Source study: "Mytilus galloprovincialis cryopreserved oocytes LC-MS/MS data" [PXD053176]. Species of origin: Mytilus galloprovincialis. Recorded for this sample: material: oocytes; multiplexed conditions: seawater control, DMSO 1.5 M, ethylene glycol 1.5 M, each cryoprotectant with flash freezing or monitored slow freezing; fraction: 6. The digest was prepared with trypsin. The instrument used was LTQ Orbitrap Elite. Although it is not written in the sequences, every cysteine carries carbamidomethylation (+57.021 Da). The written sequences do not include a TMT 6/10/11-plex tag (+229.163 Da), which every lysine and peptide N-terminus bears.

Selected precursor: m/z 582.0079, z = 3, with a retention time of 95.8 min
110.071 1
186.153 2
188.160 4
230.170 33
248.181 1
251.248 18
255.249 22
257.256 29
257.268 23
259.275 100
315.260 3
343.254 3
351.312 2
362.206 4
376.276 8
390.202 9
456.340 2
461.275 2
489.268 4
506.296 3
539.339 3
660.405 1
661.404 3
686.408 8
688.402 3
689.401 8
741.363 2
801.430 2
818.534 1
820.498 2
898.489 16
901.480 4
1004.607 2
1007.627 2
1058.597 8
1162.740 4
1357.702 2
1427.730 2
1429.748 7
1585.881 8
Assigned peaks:
376.276 y1 +K
539.339 y2 +Y
686.408 y3 +F
801.430 y4 +D
898.489 y5 +P
390.202 b1 +C
489.268 b2 +V
1058.597 b5 +KPD
362.206 a1
461.275 a2
818.534 a3
230.170 cleaved tag
Peptide matches:
1) CVKPDFYK (99%)
Mods: only the fixed ones; Chemical formula: C73[13C]12H133N14[15N]3O19S; Calculated monoisotopic mass: 1742.9998 Da; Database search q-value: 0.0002; Source protein: Uncharacterized protein (MGAL_10B083541, A0A8B6H0J3); Location: 77-84; Species: Mytilus galloprovincialis; Measured neutral mass: 1743.002 Da